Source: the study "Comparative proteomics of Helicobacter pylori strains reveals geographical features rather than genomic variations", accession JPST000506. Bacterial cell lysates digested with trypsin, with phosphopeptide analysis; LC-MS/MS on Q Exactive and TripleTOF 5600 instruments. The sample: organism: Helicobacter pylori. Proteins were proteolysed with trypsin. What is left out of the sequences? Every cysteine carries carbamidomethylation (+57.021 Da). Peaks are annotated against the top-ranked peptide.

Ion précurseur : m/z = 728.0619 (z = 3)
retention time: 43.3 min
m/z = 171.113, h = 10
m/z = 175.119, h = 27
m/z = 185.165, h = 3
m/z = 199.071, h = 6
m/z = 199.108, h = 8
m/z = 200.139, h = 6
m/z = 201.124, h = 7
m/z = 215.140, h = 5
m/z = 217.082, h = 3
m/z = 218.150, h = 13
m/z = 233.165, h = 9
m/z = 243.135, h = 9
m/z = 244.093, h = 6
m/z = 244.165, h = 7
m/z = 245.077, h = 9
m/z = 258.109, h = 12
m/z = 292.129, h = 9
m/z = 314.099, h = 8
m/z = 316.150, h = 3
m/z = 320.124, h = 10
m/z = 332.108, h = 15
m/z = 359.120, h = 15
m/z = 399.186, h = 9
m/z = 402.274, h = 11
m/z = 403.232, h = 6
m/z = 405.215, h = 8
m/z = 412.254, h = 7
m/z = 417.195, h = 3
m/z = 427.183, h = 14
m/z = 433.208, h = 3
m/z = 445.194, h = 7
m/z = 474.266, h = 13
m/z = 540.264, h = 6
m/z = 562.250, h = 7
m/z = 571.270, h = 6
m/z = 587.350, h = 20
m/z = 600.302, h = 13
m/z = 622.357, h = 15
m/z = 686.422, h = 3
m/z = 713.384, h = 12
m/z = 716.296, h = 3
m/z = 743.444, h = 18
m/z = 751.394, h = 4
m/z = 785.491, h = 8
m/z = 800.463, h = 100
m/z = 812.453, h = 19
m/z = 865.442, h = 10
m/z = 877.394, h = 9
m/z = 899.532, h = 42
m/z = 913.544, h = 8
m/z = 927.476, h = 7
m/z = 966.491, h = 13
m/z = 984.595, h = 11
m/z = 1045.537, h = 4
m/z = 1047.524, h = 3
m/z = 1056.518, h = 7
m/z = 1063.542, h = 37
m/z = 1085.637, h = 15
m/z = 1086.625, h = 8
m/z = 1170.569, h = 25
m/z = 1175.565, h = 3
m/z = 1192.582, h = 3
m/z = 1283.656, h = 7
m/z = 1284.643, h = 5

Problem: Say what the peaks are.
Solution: {"y1": 175.119, "y3": 403.232, "y4": 474.266, "y5": 587.350, "y6": 686.422, "y7": 743.444, "y8": 800.463, "y9": 899.532, "b5": 600.302, "b6": 713.384, "b7": 812.453, "b8": 927.476, "b9": 1056.518, "b10": 1170.569, "b11": 1283.656, "int. DE-CO": 217.082, "int. NE": 244.093, "int. DE": 245.077, "int. DEN": 359.120, "b11 M+1": 1284.643}

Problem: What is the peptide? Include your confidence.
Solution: KNEEVLVDENLVGGVIALDR [confident]
Likely interfering peptide: AGELTAQALALLER (2+), giving b3 258.109, y7 785.491, y8 913.544, y9 984.595, y10 1085.637